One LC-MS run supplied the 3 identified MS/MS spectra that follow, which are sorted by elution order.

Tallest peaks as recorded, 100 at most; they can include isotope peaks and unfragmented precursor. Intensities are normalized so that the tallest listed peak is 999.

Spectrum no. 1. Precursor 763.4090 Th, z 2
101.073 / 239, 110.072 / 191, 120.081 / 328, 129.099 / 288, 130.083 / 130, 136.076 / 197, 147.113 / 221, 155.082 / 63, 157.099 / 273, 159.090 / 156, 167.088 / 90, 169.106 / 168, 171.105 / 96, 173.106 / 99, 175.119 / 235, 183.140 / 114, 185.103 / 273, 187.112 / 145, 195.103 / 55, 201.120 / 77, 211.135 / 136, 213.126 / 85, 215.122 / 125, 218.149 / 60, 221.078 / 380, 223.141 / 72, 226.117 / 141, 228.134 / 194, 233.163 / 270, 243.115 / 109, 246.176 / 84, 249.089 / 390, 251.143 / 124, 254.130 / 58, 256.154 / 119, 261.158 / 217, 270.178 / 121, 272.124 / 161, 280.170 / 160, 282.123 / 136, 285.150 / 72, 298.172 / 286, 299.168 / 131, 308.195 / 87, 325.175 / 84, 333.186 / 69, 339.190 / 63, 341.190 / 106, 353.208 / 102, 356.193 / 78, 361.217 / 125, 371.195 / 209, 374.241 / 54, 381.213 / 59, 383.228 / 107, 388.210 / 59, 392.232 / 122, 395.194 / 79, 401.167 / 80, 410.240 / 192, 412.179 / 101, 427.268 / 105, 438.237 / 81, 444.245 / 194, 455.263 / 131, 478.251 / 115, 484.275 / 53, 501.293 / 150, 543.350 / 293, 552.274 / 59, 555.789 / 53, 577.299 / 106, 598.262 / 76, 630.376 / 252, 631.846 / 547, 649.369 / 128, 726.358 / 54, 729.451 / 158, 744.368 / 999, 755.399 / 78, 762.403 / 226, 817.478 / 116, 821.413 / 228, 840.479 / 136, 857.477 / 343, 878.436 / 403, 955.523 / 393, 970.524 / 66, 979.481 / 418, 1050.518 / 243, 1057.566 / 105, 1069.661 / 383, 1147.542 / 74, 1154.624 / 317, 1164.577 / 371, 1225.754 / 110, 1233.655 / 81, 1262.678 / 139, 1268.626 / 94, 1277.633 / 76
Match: VGVDPSIIPADQWK isolated at M+1 85%
Share of listed intensity explained: 15%
Measured neutral mass: 1524.803 Da (M+1 peak)
Order taken from the database: V1-G2, V3-D4, P9-Q12
Marked peaks: y1 147.11 | b2 157.10 | imm. W 159.09 | y2 333.19 | b4 371.20 | y6-18 726.36 | y6 744.37 | y8 970.52 | y9 1057.57 | y10 1154.62

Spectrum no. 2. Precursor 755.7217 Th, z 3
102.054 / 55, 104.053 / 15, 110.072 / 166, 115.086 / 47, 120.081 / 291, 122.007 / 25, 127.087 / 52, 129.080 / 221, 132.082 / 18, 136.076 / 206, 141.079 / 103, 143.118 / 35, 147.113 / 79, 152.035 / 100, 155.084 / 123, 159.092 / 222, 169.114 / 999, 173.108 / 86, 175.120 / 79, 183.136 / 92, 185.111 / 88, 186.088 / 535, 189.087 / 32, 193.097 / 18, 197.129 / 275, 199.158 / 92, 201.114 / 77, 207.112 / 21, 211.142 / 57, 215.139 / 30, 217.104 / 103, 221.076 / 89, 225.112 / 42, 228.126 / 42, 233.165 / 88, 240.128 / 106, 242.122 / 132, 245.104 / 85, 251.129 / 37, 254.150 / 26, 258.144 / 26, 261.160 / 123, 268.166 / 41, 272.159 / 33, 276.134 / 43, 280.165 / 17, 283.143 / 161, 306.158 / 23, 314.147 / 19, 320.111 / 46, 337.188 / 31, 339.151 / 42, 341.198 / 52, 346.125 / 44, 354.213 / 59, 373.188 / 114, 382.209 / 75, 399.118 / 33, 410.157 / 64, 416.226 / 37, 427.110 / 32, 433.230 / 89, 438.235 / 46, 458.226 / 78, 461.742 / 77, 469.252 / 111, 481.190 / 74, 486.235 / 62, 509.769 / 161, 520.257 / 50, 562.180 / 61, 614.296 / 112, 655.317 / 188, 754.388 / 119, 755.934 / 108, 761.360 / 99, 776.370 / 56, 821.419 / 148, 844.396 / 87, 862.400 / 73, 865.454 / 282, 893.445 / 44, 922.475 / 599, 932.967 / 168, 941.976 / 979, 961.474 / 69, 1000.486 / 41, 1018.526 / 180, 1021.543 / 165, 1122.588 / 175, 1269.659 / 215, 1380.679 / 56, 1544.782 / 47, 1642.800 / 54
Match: GQPVPGSPFQFTVGPLGEGGAHK isolated at M+1 99%
Share of listed intensity explained: 51%
Measured neutral mass: 2264.143 Da (M+1 peak)
Order taken from the database: G1-Q2, G6-S7, F9-Q10, P15-L16, G17-E18, G19-H22
Marked peaks: imm. E 102.05 | imm. H 110.07 | imm. F 120.08 | y1 147.11 | b2 186.09 | internal PV 197.13 | internal PL 211.14 | internal VPG 254.15 | internal TVG 258.14 | internal GPL 268.17 | internal FQ 276.13 | b3 283.14 | a4 354.21 | internal PFQ 373.19 | b4 382.21 | y9^2 433.23 | internal PVPGS 438.24 | y10^2 461.74 | y5 469.25 | internal PGSPF 486.24 | internal PFQF 520.26 | internal PGSPFQ 614.30 | y7 655.32 | y16^2 821.42 | y9 865.45 | y18^2 893.45 | y10 922.48 | y19-18^2 932.97 | y19^2 941.98 | y11 1021.54 | y12 1122.59 | y13 1269.66 | y15 1544.78

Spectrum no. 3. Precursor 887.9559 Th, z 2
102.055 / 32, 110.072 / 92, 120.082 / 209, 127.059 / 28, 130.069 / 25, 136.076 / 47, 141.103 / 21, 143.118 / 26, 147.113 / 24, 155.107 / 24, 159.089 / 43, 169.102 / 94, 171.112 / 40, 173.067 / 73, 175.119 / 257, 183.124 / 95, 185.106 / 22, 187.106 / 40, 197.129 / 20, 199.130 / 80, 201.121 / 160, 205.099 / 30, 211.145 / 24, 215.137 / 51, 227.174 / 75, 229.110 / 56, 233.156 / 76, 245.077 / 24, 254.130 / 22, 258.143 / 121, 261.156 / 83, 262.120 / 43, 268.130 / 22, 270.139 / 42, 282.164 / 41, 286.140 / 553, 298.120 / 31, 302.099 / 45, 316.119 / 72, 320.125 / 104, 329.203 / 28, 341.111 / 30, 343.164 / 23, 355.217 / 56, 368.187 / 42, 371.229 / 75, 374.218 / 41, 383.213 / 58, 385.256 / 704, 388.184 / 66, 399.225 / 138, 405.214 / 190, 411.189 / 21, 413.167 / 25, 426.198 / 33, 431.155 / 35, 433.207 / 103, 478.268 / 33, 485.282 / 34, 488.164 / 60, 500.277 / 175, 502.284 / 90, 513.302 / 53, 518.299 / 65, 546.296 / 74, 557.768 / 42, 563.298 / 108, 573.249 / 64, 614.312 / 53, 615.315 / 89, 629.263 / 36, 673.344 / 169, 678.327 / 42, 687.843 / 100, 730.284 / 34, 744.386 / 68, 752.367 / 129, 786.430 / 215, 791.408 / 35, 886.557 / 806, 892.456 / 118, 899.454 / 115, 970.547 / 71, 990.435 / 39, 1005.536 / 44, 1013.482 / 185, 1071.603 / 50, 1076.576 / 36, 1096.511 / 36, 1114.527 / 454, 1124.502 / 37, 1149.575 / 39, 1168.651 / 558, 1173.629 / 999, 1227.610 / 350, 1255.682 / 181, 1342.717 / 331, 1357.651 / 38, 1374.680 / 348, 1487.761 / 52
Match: GDLLFLTNFHDDPIR isolated at M+2 99%
Share of listed intensity explained: 40%
Measured neutral mass: 1773.897 Da (M+2 peak)
Order taken from the database: G1-L3, N8-F9, P13-I14
Marked peaks: imm. H 110.07 | imm. F 120.08 | y1 175.12 | internal PI 211.15 | internal LL 227.17 | a3 258.14 | internal NF 262.12 | b3-18 268.13 | b3 286.14 | a4 371.23 | y3 385.26 | b4 399.23 | y4 500.28 | a5 518.30 | b5 546.30 | y9^2 557.77 | y10^2 614.31 | y5 615.32 | y11^2 687.84 | y12^2 744.39 | y6 752.37 | y8 1013.48 | y9-18 1096.51 | y9 1114.53 | y10 1227.61 | y11-17 1357.65 | y11 1374.68 | y12 1487.76

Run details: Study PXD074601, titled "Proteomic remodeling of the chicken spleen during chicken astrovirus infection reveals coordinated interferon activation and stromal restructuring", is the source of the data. Species of origin: Gallus gallus. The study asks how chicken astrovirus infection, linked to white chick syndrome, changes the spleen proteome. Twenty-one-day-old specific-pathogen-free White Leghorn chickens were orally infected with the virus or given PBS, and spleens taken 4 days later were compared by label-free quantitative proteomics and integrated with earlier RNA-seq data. Sample details: strain: specific-pathogen-free White Leghorn; material: spleen; time: 4 days post-infection. The sample was digested using trypsin. These spectra were measured on Q Exactive.